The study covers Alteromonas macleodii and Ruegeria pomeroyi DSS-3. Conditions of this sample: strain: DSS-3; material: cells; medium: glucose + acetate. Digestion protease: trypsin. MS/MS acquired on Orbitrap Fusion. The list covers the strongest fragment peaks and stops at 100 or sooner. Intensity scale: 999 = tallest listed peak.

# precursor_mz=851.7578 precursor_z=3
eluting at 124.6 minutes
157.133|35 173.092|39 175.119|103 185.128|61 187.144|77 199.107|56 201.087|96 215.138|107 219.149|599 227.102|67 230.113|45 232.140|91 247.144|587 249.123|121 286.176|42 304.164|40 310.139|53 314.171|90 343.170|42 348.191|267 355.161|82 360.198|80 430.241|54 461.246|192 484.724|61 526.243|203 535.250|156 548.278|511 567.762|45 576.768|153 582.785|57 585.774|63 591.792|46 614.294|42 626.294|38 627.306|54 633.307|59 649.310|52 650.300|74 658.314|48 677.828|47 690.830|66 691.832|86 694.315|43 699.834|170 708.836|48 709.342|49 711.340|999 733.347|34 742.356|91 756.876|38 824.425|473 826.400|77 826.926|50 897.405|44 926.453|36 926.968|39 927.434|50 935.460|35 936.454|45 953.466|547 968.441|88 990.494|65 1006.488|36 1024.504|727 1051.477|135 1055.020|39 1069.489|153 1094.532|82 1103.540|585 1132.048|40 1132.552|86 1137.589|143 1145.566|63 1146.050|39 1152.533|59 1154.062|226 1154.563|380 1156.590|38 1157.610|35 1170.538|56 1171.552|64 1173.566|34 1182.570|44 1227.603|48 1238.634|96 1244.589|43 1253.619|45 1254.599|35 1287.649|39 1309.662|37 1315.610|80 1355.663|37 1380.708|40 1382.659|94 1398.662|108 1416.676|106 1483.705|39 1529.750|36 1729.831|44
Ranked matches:
- VFTPEQAERDAATIAEIYSTQGR	confident, 99%
Modifications: none; Formula: C110H173N31O39; Precursor error: +0.3 ppm; Backbone bonds with an ion: 18 of 22; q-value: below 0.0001; From protein: Outer membrane protein assembly factor BamA (bamA, Q5LSU6); Species: Ruegeria pomeroyi; Measured neutral mass: 2552.252 Da
Fragment matches:
| m/z | ion |
|---|---|
| 157.133 | int(IA-CO) |
| 173.092 | int(AT) |
| 175.119 | y1 |
| 185.128 | int(IA) |
| 187.144 | int(TI-CO) |
| 199.107 | int(TP) |
| 201.087 | int(AE) |
| 215.138 | int(TI) |
| 219.149 | a2 |
| 227.102 | int(PE) |
| 230.113 | int(TQ) |
| 232.140 | y2 |
| 247.144 | b2 |
| 249.123 | int(FT) |
| 286.176 | int(ATI) |
| 314.171 | int(IAE) |
| 343.170 | y3-NH3 |
| 348.191 | b3 |
| 355.161 | int(PEQ) |
| 360.198 | y3 |
| 461.246 | y4 |
| 548.278 | y5 |
| 649.310 | b12-H2O++ |
| 658.314 | b12++ |
| 694.315 | y6-NH3 |
| 699.834 | b13-H2O++ |
| 708.836 | b13++ |
| 709.342 | b13++ 13C |
| 711.340 | y6 |
| 756.876 | b14-NH3++ |
| 824.425 | y7 |
| 935.460 | y8-H2O |
| 953.466 | y8 |
| 990.494 | y18++ |
| 1006.488 | y9-H2O |
| 1024.504 | y9 |
| 1055.020 | y19++ |
| 1094.532 | y20-H2O++ |
| 1103.540 | y20++ |
| 1137.589 | y10 |
| 1154.062 | y21++ |
| 1154.563 | y21++ 13C |
| 1227.603 | y22++ |
| 1238.634 | y11 |
| 1244.589 | b11 |
| 1309.662 | y12 |
| 1380.708 | y13 |
| 1398.662 | b13-H2O |
| 1416.676 | b13 |
| 1529.750 | b14 |
| 1729.831 | b16 |